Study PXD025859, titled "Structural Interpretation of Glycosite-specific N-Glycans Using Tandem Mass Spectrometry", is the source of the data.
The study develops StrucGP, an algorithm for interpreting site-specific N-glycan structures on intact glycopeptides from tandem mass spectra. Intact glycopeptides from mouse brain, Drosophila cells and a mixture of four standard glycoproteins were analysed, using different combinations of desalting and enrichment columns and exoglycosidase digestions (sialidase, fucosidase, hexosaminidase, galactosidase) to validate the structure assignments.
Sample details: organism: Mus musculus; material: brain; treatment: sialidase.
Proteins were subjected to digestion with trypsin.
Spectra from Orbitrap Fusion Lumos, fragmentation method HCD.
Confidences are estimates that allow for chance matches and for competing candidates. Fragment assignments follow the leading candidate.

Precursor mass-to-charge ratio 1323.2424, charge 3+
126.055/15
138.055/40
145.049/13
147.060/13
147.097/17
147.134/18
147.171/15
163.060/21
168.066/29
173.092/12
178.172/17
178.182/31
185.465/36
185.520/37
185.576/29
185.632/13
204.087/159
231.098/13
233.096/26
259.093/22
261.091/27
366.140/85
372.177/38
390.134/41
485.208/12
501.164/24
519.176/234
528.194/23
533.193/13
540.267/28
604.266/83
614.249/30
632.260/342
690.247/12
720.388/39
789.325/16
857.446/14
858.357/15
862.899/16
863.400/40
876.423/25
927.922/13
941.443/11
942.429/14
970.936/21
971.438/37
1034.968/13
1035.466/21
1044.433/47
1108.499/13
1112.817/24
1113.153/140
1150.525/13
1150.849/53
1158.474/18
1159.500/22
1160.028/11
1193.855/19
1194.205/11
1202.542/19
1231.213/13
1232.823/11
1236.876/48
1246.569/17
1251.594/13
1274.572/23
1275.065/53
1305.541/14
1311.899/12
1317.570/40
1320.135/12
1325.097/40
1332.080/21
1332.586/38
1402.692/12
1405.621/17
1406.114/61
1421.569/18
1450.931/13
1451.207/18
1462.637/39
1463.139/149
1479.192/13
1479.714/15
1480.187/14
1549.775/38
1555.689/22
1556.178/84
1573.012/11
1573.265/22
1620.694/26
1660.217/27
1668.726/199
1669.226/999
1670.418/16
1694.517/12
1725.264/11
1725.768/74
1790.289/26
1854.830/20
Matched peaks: none
Match: no confident match
Observed mass: 3966.705 Da